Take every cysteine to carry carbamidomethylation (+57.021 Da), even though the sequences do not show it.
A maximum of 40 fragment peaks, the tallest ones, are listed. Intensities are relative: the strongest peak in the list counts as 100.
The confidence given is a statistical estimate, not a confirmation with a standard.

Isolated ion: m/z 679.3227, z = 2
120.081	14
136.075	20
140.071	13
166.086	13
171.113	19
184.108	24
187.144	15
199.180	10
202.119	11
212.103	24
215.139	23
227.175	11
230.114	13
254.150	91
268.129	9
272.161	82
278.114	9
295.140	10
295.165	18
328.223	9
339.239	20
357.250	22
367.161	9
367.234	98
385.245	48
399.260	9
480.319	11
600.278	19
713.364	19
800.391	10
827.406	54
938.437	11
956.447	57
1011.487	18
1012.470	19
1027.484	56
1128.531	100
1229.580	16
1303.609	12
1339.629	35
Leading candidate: QTTAENLRDYF (almost certain, 99%)
Modifications: none
Share of listed intensity explained: 43%
Bond coverage: 8 of 10
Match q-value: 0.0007
Source protein: RNA-binding protein Musashi homolog 1 (msi-1, G5EFS2)
Location: 55-65
Protein's organism: Caenorhabditis elegans
Measured neutral mass: 1356.631 Da
Order taken from the database: R8-Y10
Ions assigned:
F immonium	120.081
Y immonium	136.075
y1+	166.086
a2+	202.119
b2-H2O+	212.103
b2+	230.114
y4+	600.278
y5+	713.364
y6+	827.406
y7-H2O+	938.437
y7+	956.447
b9-H2O+	1011.487
b9-NH3+	1012.470
y8+	1027.484
y9+	1128.531
y10+	1229.580

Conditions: The sample was sourced from Caenorhabditis elegans. Recorded for this sample: strain: syp-4::ha(ie29); gfp::cosa-1(meIs8); genotype: HA-tagged SYP-4, GFP-tagged COSA-1; material: meiotic nuclei from germline; time: young adult (48 hours after L1); medium: peptone-enriched nematode growth medium with E. coli OP50; treatment: bait: anti-HA antibody (SYP-4::HA); extract: anti-HA immunoprecipitation, in-gel digestion. For digestion, chymotrypsin was used.